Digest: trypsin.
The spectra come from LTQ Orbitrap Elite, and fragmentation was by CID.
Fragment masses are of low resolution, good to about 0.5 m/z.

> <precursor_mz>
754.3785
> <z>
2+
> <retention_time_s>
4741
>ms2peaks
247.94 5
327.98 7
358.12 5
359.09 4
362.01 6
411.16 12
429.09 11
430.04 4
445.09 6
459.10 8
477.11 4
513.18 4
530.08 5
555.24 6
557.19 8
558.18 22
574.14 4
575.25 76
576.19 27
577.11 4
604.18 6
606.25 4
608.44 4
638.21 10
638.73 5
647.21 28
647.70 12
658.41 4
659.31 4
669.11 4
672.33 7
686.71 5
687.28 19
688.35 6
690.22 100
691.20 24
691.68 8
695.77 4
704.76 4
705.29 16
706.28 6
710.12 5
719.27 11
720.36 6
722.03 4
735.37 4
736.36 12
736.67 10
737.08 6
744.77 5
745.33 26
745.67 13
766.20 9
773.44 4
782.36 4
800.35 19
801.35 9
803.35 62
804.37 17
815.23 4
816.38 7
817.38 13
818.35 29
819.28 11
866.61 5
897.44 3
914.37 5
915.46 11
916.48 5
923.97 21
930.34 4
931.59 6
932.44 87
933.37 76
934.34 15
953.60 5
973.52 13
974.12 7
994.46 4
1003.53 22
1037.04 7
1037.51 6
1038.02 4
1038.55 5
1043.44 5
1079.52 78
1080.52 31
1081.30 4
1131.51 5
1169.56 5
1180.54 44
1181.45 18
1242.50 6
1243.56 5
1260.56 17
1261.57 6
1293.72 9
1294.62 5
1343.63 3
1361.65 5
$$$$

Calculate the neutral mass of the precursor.
Taking the proton mass 1.00728 off the m/z and then multiplying by 2 gives 1506.742 Da.

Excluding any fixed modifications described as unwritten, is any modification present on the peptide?
No modifications to list.

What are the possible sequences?
VDLTFELDPTETK (prob. 99%)

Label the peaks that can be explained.
411.16 b4-H2O | 429.09 b4 | 430.04 b4 isotope | 558.18 y5-NH3 or b5-H2O | 575.25 y5 | 647.21 y11^2 | 672.33 y6-H2O | 687.28 b6-H2O | 688.35 b6-H2O isotope | 690.22 y6 | 691.20 y6 isotope | 704.76 y12^2 | 705.29 b6 | 706.28 b6 isotope | 745.33 precursor-H2O^2 | 800.35 b7-H2O | 801.35 b7-H2O isotope | 803.35 y7 | 804.37 y7 isotope | 818.35 b7 | 819.28 b7 isotope | 914.37 y8-H2O | 915.46 b8-H2O or y8-NH3 | 932.44 y8 | 1079.52 y9 | 1080.52 y9 isotope | 1131.51 b10 | 1180.54 y10 | 1181.45 y10 isotope | 1242.50 b11-H2O | 1243.56 b11-H2O isotope | 1260.56 b11 | 1261.57 b11 isotope | 1293.72 y11 | 1294.62 y11 isotope | 1343.63 b12-H2O | 1361.65 b12